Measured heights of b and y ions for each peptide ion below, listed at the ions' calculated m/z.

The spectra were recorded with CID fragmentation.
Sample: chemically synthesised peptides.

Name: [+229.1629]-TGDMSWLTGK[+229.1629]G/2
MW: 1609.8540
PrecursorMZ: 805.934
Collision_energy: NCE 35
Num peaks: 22
331.22 70 b1
388.24 40 b2
433.30 60 y2
489.28 30 y7++
490.32 250 y3
503.27 999 b3
591.37 330 y4
612.32 20 y9++
634.31 140 b4
640.83 30 y10++
704.45 320 y5
721.34 190 b5
768.42 599 b10++
890.53 200 y6
907.42 220 b6
977.56 210 y7
1020.50 240 b7
1108.60 929 y8
1121.55 120 b8
1178.57 50 b9
1223.63 40 y9
1280.65 120 y10

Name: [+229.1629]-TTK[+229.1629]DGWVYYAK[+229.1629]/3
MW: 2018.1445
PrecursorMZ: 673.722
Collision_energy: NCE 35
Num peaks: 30
331.22 270 b1
376.28 200 y1
387.22 10 y4++
395.27 60 b3++
432.27 20 b2
447.31 270 y2
452.78 979 b4++
481.29 100 b5++
529.80 40 y6++
558.31 30 y7++
574.33 769 b6++
610.38 619 y3
615.82 40 y8++
623.86 999 b7++
705.40 619 b8++
773.44 679 y4
786.93 290 b9++
789.52 10 b3
794.45 30 y9++
822.45 190 b10++
844.97 130 y10++
872.51 200 y5
904.55 50 b4
961.57 10 b5
1058.59 30 y6
1115.61 330 y7
1147.65 30 b6
1230.64 10 y8
1246.72 20 b7
1409.78 10 b8

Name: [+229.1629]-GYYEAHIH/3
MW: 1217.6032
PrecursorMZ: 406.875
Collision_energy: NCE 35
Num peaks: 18
136.08 360 imm Y
156.08 200 y1
203.61 220 y3++
239.13 500 y4++
269.16 240 y2
287.19 40 b1
303.65 60 y5++
385.19 80 y6++
450.26 999 b2
466.72 20 y7++
475.73 360 b6++
477.26 799 y4
532.27 190 b7++
606.30 280 y5
613.32 719 b3
742.36 370 b4
769.36 10 y6
813.40 110 b5

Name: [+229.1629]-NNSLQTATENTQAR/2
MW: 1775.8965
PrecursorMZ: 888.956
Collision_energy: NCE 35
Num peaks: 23
344.21 172 b1
374.21 43 y3
458.26 215 b2
475.26 118 y4
545.29 494 b3
589.31 741 y5
658.37 516 b4
660.33 11 y12++
718.35 183 y6
786.43 999 b5
819.40 365 y7
958.52 462 b7
991.48 806 y9
1059.56 301 b8
1119.54 612 y10
1188.61 612 b9
1232.62 365 y11
1302.65 215 b10
1319.66 290 y12
1403.70 107 b11
1433.70 333 y13
1531.76 97 b12
1602.79 247 b13

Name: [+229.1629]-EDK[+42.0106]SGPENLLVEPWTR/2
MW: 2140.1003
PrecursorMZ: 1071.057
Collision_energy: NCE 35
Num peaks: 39
359.21 110 b1
462.25 10 y3
474.24 629 b2
507.29 20 y8++
559.30 999 y4
621.31 90 b9++
628.84 20 y10++
644.35 250 b3
677.36 10 y11++
688.34 260 y5
705.87 30 y12++
727.39 10 b11++
731.38 220 b4
749.39 10 y13++
787.41 170 y6
788.40 380 b5
834.44 10 y14++
840.44 20 b13++
885.45 70 b6
891.95 30 y15++
900.49 230 y7
933.48 10 b14++
984.00 30 b15++
1013.58 140 y8
1014.49 400 b7
1127.62 210 y9
1128.54 470 b8
1241.62 220 b9
1256.66 20 y10
1353.72 120 y11
1354.71 440 b10
1410.74 170 y12
1453.77 170 b11
1497.77 110 y13
1582.82 230 b12
1667.88 100 y14
1679.87 10 b13
1782.90 30 y15
1967.00 30 b15

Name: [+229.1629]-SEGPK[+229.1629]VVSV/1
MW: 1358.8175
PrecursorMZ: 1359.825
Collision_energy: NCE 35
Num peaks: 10
446.24 30 b2
503.27 10 b3
760.51 10 y5
857.57 130 y6
914.59 440 y7
957.58 450 b5
1043.63 170 y8
1056.65 859 b6
1155.71 999 b7
1242.75 300 b8

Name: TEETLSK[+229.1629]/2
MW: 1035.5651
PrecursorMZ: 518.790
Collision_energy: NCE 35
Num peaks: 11
231.10 80 b2
360.14 90 b3
376.28 270 y1
403.74 70 y5++
461.19 100 b4
463.31 999 y2
574.27 340 b5
576.39 190 y3
661.30 90 b6
677.44 150 y4
806.48 130 y5

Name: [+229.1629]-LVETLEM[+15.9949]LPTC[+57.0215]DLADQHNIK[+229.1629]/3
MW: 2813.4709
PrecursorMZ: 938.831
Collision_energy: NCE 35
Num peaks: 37
343.25 118 b1
370.73 118 y4++
376.28 529 y1
434.76 59 y5++
442.32 118 b2
489.36 294 y2
492.28 118 y6++
527.80 118 y7++
571.37 235 b3
584.34 353 y8++
603.40 705 y3
672.41 235 b4
721.87 118 y10++
740.46 529 y4
785.50 353 b5
820.92 999 y12++
868.52 294 y5
877.46 235 y13++
914.54 470 b6
983.55 470 y6
1015.50 59 y15++
1054.58 411 y7
1061.58 529 b7
1072.04 59 y16++
1106.55 118 b17++
1122.56 118 y17++
1163.57 294 b18++
1167.67 118 y8
1174.66 940 b8
1187.08 118 y18++
1220.11 353 b19++
1236.62 118 y19++
1282.70 118 y9
1442.73 59 y10
1640.83 235 y12
1647.82 118 b12
1946.97 118 b15

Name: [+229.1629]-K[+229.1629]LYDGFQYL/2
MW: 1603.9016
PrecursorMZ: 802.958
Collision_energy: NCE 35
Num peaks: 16
489.80 999 b4++
518.32 20 b5++
587.43 50 b1
591.85 70 b6++
627.31 10 y5
655.88 490 b7++
700.51 30 b2
737.41 260 b8++
742.34 20 y6
863.58 80 b3
905.40 20 y7
978.60 180 b4
1018.49 10 y8
1035.62 10 b5
1182.69 30 b6
1310.75 20 b7